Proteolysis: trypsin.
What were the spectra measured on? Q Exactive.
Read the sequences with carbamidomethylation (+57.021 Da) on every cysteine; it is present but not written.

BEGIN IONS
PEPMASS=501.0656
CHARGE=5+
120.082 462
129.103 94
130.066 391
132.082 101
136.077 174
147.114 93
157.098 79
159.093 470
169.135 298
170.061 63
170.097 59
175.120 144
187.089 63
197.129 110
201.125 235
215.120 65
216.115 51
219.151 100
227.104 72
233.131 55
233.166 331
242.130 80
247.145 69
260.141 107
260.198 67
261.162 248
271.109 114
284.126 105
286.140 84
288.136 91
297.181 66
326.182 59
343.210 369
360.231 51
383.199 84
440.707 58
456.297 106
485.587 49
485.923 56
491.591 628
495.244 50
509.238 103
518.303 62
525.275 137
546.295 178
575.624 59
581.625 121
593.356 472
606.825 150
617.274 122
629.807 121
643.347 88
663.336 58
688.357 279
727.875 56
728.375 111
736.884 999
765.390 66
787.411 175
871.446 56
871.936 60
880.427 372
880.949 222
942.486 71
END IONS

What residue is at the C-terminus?
R, arginine.

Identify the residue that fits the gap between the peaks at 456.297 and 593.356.
That is a gap of 137.059, so it matches histidine (H) (residue mass 137.059).

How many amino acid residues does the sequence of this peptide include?
Length: 21 residues.

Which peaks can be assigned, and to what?
* 175.120 = y1
* 343.210 = y3
* 456.297 = y4
* 593.356 = y5
* 297.181 = y5 2+
* 606.825 = y10 2+
* 688.357 = y11 2+
* 736.884 = y12 2+
* 491.591 = y12 3+
* 787.411 = y13 2+
* 525.275 = y13 3+
* 261.162 = b2
* 360.231 = b3
* 546.295 = b5
* 643.347 = b6
* 326.182 = y3-NH3
* 727.875 = y12-H2O 2+
* 728.375 = y12-NH3 2+
* 871.446 = y14-H2O 2+
* 871.936 = y14-NH3 2+
* 233.166 = a2
* 518.303 = a5
* 129.103 = internal VG-CO
* 157.098 = internal VG
* 169.135 = internal PV-CO
* 197.129 = internal PV
* 219.151 = internal FV-CO
* 227.104 = internal EP
* 247.145 = internal FV
* 260.141 = internal WT-CO
* 284.126 = internal GEP
* 286.140 = internal VGE
* 288.136 = internal WT
* 120.082 = imm F
* 136.077 = imm Y
* 159.093 = imm W

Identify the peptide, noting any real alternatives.
LFVGEPVWTPYNRPHDHLPAR 0.99

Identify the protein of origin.
Acireductone dioxygenase 2 (ARD2, Q8GXE2), residues 159 to 179; it is shared, with other genes numbering 7.

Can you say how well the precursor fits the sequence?
Error in ppm: +6.1 (calculated m/z 501.0626).